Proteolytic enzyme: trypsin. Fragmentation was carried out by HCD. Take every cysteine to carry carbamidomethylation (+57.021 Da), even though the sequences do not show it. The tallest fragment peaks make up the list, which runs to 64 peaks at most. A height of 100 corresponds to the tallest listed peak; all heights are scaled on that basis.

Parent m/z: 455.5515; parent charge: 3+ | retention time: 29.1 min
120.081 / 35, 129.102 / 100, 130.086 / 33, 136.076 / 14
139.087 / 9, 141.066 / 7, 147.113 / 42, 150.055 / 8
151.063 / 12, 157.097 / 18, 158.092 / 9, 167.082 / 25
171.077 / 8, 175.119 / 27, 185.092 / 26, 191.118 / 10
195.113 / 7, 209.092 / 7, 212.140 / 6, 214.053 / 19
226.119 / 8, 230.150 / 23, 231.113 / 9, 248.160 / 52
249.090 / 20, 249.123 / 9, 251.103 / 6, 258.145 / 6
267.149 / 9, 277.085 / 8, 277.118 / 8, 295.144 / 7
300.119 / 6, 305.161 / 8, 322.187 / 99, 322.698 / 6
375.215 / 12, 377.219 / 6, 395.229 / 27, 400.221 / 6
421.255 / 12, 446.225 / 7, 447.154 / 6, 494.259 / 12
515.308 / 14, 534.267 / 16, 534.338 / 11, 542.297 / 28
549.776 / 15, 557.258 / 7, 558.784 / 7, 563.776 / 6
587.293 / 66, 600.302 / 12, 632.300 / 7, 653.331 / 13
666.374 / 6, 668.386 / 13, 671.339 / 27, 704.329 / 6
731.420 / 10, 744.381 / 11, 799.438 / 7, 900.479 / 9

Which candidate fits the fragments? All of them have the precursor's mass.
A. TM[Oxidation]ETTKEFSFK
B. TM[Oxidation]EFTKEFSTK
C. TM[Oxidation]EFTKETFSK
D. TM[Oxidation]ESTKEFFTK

D. How many b and y ions match? 5 for A, 6 for B, 5 for C and 12 for D.

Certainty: 99%
Fragment matches: 147.113 -> y1 +K, 248.160 -> y2 +T, 395.229 -> y3 +F, 542.297 -> y4 +F, 671.339 -> y5 +E, 799.438 -> y6 +K, 400.221 -> y6^2, 900.479 -> y7 +T, 494.259 -> y8^2 +S, 558.784 -> y9^2 +E, 632.300 -> y10^2 +M[Oxidation], 249.090 -> b2 +TM[Oxidation], 129.102 -> y1-18, 130.086 -> y1-17, 230.150 -> y2-18, 377.219 -> y3-18, 653.331 -> y5-18, 549.776 -> y9-18^2, 600.302 -> y10-64^2, 185.092 -> b2-64, 447.154 -> b4-18, 446.225 -> internal ESTK, 120.081 -> immonium F